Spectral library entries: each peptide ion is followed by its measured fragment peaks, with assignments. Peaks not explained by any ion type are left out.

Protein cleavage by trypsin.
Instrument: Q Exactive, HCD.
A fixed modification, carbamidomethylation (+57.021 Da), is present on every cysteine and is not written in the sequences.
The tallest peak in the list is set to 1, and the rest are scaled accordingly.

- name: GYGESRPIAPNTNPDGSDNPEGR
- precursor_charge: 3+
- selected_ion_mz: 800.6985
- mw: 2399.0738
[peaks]
136.076 [0.043] [Y immonium]
193.097 [0.284] [a(2)]
212.103 [0.123] [internal-PN]
213.088 [0.059] [internal-PD]
221.092 [0.051] [b(2)]
232.140 [0.131] [y(2)]
313.150 [0.053] [internal-PNT]
427.194 [0.062] [internal-PNTN]
458.235 [0.213] [y(4)]
472.168 [0.043] [internal-PDGSD]
522.222 [0.416] [y(10)(2+)]
572.279 [0.287] [y(5)]
650.291 [0.102] [b(6)]
687.303 [0.042] [y(6)]
726.801 [0.052] [y(14)-NH3(2+)]
735.310 [0.055] [y(14)(2+)]
831.354 [0.443] [y(8)]
860.417 [0.167] [b(8)]
903.461 [0.070] [a(9)]
931.459 [0.586] [b(9)]
946.377 [0.131] [y(9)]
1043.439 [1.000] [y(10)]
1081.986 [0.048] [y(21)-NH3(2+)]
1090.493 [0.076] [y(21)(2+)]
1340.606 [0.044] [b(13)-NH3]
1357.626 [0.208] [b(13)]
$$$$
Conf.: 99%